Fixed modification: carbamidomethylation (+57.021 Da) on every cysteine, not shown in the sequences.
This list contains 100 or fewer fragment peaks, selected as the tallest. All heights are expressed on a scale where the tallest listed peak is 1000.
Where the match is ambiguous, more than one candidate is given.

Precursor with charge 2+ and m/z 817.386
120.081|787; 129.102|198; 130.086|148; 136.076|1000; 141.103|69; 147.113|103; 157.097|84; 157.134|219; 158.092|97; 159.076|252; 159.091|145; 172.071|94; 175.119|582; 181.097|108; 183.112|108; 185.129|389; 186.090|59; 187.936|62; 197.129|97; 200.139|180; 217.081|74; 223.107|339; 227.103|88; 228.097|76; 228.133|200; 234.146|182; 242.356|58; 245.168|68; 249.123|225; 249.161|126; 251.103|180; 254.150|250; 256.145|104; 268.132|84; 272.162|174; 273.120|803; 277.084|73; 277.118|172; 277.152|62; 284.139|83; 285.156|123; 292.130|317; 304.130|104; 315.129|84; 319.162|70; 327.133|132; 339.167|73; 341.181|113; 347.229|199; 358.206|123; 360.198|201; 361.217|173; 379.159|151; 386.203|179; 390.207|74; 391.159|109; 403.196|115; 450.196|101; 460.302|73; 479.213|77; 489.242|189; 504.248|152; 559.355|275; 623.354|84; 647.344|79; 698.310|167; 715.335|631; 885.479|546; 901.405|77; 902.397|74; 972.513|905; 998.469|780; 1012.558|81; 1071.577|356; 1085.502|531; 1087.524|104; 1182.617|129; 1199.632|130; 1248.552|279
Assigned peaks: 175.12 (y_1) | 360.20 (y_3) | 489.24 (y_4) | 715.34 (y_6) | 998.47 (y_8) | 1085.50 (y_9) | 159.08 (b_2) | 273.12 (b_3) | 386.20 (b_4) | 158.09 (y_1-17) | 698.31 (y_6-17) | 902.40 (b_8-17) | 358.21 (a_4) | 285.16 (internal GNL) | 315.13 (internal EAN) | 136.08 (imm. Y) | 159.09 (imm. W)
Top candidate: TGNLYSPWPEEANR, probability 99%
Mods: none | Intensity explained: 36% | Cleavages seen: 9 of 13 | Source protein: UDP-N-acetylglucosamine 2-epimerase (rffE, B4F1V9) | Protein positions: 122-135 | Species: Proteus mirabilis | Neutral mass: 1632.757 Da

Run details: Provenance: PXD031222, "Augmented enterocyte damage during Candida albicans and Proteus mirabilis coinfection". Species listed for the study: Candida albicans and Proteus mirabilis HI4320. Proteins were subjected to digestion with trypsin. Tandem mass spectra were obtained on Q Exactive HF.